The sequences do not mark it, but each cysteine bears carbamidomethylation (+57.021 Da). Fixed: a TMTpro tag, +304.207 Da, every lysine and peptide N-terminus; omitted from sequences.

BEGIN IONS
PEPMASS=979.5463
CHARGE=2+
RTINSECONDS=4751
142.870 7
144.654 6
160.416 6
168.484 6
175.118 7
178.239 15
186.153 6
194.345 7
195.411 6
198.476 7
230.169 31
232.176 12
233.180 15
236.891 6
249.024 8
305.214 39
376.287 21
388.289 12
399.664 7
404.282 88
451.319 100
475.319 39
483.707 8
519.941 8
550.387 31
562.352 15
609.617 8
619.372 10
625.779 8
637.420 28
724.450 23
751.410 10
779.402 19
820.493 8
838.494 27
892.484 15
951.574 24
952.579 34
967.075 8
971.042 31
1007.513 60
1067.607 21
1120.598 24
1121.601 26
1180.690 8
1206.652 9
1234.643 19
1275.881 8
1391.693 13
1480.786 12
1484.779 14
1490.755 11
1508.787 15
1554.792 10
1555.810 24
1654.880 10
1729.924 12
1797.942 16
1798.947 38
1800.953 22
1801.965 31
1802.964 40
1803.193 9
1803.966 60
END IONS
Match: VASGCLDINSSVK
Conf.: 99%
Also possible: none found
Mods: only the fixed ones
Formula: C71[13C]14H146N18[15N]4O27S
Monoisotopic mass: 1957.0800 Da
Precursor error: -1.0 ppm
Share of listed intensity explained: 50%
Backbone bonds with an ion: 12 of 12
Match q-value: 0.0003
Protein: Propionyl-CoA carboxylase beta chain, mitochondrial (PCCB, P05166)
Residues: 361-373
Taxon: Homo sapiens
Residues the ladder does not order: none
Assignments:
- 451.319: y1
- 404.282: b1
- 1007.513: b7
- 305.214: intact tag
- 475.319: b2
- 550.387: y2
- 637.420: y3
- 838.494: y5
- 1121.601: b8 iso1
- 951.574: y6
- 1120.598: b8
- 724.450: y4
- 376.287: a1
- 779.402: b5
- 1234.643: b9
- 562.352: b3
- 892.484: b6
- 1490.755: b12-17
- 751.410: a5
- 619.372: b4
- 1206.652: a9

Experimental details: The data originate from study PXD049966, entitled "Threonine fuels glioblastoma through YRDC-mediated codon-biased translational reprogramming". Origin (species): Homo sapiens. The digestion used trypsin. Mass spectrometer Orbitrap Fusion Lumos, fragmentation HCD.